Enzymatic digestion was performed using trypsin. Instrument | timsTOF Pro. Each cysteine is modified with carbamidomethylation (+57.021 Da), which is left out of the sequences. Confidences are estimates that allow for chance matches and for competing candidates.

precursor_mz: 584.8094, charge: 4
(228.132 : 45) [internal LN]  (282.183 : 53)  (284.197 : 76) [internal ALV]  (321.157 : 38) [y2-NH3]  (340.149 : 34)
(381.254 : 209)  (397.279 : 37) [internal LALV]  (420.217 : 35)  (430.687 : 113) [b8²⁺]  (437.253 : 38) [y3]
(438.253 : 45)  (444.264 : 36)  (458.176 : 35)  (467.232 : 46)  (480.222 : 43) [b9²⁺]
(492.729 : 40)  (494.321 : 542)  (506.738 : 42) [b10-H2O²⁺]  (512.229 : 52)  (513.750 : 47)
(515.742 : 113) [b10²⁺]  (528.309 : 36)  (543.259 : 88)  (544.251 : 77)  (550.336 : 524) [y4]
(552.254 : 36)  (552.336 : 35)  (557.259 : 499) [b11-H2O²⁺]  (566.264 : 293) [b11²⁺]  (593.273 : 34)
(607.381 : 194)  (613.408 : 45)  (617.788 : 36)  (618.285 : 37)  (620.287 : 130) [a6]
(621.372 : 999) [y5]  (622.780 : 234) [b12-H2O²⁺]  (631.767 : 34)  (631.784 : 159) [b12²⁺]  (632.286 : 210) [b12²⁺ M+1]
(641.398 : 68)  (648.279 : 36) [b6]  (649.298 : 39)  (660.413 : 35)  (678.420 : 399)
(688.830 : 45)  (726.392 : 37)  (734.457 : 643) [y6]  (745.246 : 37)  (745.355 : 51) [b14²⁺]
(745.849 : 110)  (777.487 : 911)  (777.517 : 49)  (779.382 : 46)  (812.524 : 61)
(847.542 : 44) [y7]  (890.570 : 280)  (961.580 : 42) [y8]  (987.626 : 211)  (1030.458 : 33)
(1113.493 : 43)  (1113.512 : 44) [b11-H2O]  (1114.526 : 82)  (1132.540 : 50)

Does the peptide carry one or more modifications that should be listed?
Nope.

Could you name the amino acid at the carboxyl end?
That is arginine (R).

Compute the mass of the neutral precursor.
Neutral mass = 4 × (m/z − 1.00728) = 2335.208 Da.

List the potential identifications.
TSGHQHPDVATMLNILALVYR
P(correct): 0.99

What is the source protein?
Kinesin light chain (EDS130_LOCUS25907, A0A814XA73, Adineta ricciae), residues 252 to 272 (other genes whose proteins hold it: 24).